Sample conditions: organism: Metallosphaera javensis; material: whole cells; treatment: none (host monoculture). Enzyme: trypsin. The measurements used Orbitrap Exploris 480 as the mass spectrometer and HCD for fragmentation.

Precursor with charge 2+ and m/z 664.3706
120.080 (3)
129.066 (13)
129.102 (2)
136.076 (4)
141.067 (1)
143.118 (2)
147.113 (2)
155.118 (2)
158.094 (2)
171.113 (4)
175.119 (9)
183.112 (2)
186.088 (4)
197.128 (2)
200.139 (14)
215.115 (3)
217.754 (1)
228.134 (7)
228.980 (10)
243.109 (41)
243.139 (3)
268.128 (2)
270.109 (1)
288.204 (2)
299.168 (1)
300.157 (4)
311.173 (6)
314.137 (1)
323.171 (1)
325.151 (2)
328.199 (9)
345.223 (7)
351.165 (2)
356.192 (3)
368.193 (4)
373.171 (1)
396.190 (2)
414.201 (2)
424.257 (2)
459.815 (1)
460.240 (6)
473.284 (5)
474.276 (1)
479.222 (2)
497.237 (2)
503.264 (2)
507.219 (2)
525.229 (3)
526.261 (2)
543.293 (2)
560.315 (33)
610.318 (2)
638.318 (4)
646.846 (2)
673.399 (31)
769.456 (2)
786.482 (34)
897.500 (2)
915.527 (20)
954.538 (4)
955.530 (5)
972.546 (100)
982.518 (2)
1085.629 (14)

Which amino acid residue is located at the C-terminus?
Arginine [R].

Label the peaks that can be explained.
* 175.119 = y1 +R
* 288.204 = y2 +I
* 345.223 = y3 +G
* 473.284 = y4 +Q
* 560.315 = y5 +S
* 673.399 = y6 +L
* 786.482 = y7 +L
* 915.527 = y8 +E
* 972.546 = y9 +G
* 1085.629 = y10 +L
* 129.066 = b2 +GA
* 243.109 = b3 +N
* 356.192 = b4 +L
* 158.094 = y1-NH3
* 328.199 = y3-NH3
* 543.293 = y5-NH3
* 769.456 = y7-NH3
* 954.538 = y9-H2O
* 396.190 = b5-NH3
* 525.229 = b6-NH3
* 638.318 = b7-NH3
* 215.115 = a3
* 143.118 = internal LG-CO
* 171.113 = internal LG
* 186.088 = internal AN
* 200.139 = internal NL-CO
* 228.134 = internal NL
* 299.168 = internal ANL
* 300.157 = internal LGE
* 414.201 = internal NLGE

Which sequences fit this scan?
GANLGELLSQGIR
Certainty: high
Next best: nothing close

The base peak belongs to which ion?
m/z: 972.546 | Ion: y9 | Description: the last 9 residues (GELLSQGIR), charge 1+

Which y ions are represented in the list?
y1, y2, y3, y4, y5, y6, y7, y8, y9 and y10.

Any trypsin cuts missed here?
No missed sites.